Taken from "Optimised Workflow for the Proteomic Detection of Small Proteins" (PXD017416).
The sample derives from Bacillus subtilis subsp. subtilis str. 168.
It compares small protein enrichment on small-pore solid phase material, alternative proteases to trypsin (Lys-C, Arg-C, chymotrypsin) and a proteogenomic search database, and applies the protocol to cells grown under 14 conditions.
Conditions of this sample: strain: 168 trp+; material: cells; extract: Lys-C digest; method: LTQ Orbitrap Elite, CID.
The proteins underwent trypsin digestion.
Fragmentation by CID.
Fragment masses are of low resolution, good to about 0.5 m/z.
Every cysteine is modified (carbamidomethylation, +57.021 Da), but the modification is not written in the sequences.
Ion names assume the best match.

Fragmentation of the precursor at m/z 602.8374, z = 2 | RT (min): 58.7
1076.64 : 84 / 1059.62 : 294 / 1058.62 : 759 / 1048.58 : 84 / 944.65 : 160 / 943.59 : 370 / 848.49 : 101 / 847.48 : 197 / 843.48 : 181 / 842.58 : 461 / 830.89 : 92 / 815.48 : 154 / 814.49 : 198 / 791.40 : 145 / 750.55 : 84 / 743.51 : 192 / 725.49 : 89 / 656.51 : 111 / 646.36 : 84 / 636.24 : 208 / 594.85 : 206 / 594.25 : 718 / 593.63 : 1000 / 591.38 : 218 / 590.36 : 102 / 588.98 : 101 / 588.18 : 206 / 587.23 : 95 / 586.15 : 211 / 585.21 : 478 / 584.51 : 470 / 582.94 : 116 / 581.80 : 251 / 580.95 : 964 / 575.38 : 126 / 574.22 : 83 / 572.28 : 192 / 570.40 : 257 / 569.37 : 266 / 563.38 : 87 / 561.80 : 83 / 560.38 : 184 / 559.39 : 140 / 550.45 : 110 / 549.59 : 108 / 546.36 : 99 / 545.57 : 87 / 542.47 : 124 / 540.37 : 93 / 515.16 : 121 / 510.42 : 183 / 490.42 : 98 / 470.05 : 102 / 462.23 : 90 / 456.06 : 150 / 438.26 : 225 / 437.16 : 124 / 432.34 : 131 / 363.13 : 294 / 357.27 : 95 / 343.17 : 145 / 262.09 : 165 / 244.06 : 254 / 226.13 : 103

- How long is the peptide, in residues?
  10 residues.

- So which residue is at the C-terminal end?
  Lysine, symbol K.

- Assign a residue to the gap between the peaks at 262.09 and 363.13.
  The observed gap, 101.04, agrees with the residue mass of threonine (T), 101.05.

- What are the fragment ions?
  262.09 y2 +DK
363.13 y3 +T
462.23 y4 +V
636.24 y6 +SS
1048.58 y9 +LWI
569.37 b4
656.51 b5 +S
743.51 b6 +S
842.58 b7 +V
943.59 b8 +T
1058.62 b9 +D
438.26 b3-H2O
725.49 b6-H2O
593.63 precursor-H2O²⁺
843.48 b7 isotope
944.65 b8 isotope
1059.62 b9 isotope

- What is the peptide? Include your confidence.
  RLWISSVTDK
Posterior probability: 99%
Competing matches: none close

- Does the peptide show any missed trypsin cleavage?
  No cut occurred after R1, so the count is 1.

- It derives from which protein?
  DNA topoisomerase 3 (topB, P96583), residues 129 to 138.